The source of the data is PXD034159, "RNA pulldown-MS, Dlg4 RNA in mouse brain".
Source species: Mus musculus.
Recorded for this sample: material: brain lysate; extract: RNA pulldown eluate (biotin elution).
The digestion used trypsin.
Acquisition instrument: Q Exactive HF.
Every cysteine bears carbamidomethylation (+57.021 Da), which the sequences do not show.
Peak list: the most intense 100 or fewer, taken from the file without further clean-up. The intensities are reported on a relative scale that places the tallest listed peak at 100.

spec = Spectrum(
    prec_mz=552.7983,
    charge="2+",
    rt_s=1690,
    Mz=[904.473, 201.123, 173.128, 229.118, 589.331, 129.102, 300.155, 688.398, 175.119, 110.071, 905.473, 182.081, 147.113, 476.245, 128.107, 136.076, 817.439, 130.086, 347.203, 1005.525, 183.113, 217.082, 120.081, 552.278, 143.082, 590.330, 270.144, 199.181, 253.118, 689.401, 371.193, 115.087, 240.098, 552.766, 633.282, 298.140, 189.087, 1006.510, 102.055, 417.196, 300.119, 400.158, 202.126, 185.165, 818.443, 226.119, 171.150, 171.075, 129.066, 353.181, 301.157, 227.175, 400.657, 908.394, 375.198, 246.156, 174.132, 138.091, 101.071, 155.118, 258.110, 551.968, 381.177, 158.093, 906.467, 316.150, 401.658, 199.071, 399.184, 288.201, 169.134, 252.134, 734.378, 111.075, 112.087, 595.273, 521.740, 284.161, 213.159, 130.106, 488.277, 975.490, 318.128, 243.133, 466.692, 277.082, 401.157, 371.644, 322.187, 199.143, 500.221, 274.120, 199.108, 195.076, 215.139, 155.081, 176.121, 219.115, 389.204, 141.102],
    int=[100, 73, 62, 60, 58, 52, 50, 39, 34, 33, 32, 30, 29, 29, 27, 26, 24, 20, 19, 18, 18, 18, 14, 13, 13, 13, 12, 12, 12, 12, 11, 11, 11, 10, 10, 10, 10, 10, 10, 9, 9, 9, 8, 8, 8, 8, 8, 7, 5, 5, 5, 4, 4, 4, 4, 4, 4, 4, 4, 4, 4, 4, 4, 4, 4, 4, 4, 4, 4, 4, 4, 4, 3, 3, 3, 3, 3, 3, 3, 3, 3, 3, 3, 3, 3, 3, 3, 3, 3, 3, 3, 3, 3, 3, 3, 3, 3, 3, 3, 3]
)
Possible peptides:
1. VTSEVLEATR: 99%
Mods: none
Elemental formula: C46H81N13O18
Explained intensity: 57%
Cleavages seen: 8 of 9
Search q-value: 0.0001
Organism: Mus musculus
Measured neutral mass: 1103.582 Da
Residues whose order the peaks leave open: A8-T9
Peak annotations:
y8 904.47
b2 201.12
a2 173.13
internal EV 229.12
y5 589.33
y6 688.40
y1 175.12
y8 isotope 905.47
y4 476.25
y7 817.44
y3 347.20
y9 1005.53
b2-H2O 183.11
internal SE 217.08
y5 isotope 590.33
b3-H2O 270.14
y6 isotope 689.40
internal SEV-H2O 298.14
internal TS 189.09
immonium E 102.06
b4 417.20
internal TSE-H2O 300.12
b2 isotope 202.13
internal VL-CO 185.17
y7 isotope 818.44
internal TS-H2O 171.08
a2 isotope 174.13
y1-NH3 158.09
internal SEV 316.15
internal SE-H2O 199.07
b4-H2O 399.18
immonium R-NH3 112.09
internal VL 213.16
internal TSE 318.13
internal LE 243.13
internal LE-CO 215.14
y1 isotope 176.12
a4 389.20